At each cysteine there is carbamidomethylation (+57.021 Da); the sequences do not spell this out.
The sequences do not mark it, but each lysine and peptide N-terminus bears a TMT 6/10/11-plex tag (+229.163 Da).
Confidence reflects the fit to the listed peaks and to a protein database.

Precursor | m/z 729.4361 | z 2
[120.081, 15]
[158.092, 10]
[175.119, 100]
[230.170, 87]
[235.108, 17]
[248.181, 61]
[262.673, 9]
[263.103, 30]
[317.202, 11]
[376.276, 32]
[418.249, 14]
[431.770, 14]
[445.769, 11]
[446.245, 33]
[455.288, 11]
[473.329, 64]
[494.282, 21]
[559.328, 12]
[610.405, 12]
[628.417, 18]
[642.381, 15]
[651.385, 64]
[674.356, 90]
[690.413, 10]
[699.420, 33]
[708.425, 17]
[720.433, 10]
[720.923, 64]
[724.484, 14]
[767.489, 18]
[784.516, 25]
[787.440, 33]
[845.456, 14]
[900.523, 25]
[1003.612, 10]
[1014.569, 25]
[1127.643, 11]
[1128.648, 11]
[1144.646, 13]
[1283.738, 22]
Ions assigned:
y1-17	158.092
y1	175.119
intact tag	230.170
b1	317.202
a2	418.249
b2	446.245
int. IDLL	455.288
b3	559.328
b9^2+	642.381
b4	674.356
prec-18^2+	720.433
prec-17^2+	720.923
y6-17	767.489
y6	784.516
b5	787.440
b6	900.523
b7	1014.569
b8	1127.643
b8 isotope	1128.648
Proposed peptide: SEIDLLNIRR (confidence 0.99)
Monoisotopic mass: 1456.8565 Da
Precursor mass error: +0.8 ppm
Share of listed intensity explained: 55%
Cleavages seen: 9 of 9
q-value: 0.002
Source protein: Annexin A6 (ANXA6, P08133)
Residues: 630-639
Organism: Homo sapiens
Order not fixed by the main ion series: none

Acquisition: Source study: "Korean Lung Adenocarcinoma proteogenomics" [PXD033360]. Sampled organism(s): Homo sapiens. The sample: material: lung tissue; clinical group: never-smoker lung adenocarcinoma without EGFR or ALK alteration; extract: tryptic peptides, high-pH reversed-phase fraction, global proteome; fraction: 21. The sample was digested using trypsin. Peptides were fragmented with HCD and the spectra were recorded on Q Exactive.